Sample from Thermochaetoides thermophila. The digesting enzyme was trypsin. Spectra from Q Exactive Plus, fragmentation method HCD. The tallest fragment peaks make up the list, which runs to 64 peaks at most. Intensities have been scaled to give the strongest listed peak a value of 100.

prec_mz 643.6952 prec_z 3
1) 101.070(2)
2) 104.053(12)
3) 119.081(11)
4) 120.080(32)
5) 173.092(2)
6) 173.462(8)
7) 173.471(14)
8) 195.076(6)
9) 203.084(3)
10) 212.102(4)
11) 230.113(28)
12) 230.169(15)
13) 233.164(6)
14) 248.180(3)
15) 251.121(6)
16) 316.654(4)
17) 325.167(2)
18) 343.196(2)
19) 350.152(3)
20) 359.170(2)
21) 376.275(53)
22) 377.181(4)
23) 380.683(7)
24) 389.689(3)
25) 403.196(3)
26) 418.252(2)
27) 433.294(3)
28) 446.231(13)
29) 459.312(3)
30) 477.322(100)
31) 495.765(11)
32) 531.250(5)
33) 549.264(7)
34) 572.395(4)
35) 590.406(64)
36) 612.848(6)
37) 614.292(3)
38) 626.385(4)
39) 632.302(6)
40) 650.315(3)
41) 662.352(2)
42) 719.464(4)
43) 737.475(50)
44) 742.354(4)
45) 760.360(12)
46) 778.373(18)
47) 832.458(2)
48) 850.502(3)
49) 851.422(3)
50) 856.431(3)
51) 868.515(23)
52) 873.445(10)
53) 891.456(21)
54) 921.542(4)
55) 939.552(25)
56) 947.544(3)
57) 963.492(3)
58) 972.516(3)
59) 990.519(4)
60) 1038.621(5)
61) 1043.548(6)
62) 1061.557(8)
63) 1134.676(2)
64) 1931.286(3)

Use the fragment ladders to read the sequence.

Charge 3+ and m/z 643.6952 put the neutral mass of the precursor at 1928.064 Da.

y ions read from the C-terminal end; the starting point is water plus a proton (19.018):
y1 376.275: +357.257 = K(+229.16)
y2 477.322: +101.047 = T
y3 590.406: +113.084 = L/I
y4 737.475: +147.069 = F
y5 868.515: +131.040 = M
y6 939.552: +71.037 = A
y7 1038.621: +99.069 = V
Spacing between the final y ion and MH+: 890.45 = residues not identified by this step

The b ions, taken from the N-terminus, build up from a proton (1.007):
b2 230.113: +229.106 = a gap that could be Q + T
b3 377.181: +147.068 = F
b5 549.264: +172.083 = a gap that could be A + T
b6 650.315: +101.051 = T
b7 778.373: +128.058 = Q
b8 891.456: +113.083 = L/I
b9 990.519: +99.063 = V
b10 1061.557: +71.038 = A

These steps get as far as [gap 229.106]F[gap 172.083]TQLVAMFLTK[+229.1629], leaving the gaps open. I and L are not distinguished.

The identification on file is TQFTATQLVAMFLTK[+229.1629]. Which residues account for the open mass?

229.106: TQ, 229.106 by calculation
172.083: TA, 172.085 by calculation
Total: 1928.064 Da calculated, 1928.064 Da from the precursor.

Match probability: 0.99
Matched peaks: y1 = 376.275; y2 = 477.322; y3 = 590.406; y4 = 737.475; y5 = 868.515; y6 = 939.552; y7 = 1038.621; b2 = 230.113; b3 = 377.181; b5 = 549.264; b6 = 650.315; b7 = 778.373; b8 = 891.456; b9 = 990.519; b10 = 1061.557; y2-H2O = 459.312; y3-H2O = 572.395; y4-H2O = 719.464; y6-H2O = 921.542; y8-NH3 = 1134.676; b2-H2O = 212.102; b3-H2O = 359.170; b5-H2O = 531.250; b6-H2O = 632.302; b7-H2O = 760.360; b8-H2O = 873.445; b9-H2O = 972.516; b10-H2O = 1043.548; TA internal = 173.092; AM internal = 203.084; TQL internal = 343.196; AMF internal = 350.152; immonium Q = 101.070; immonium M = 104.053; immonium F = 120.080; intact tag = 230.169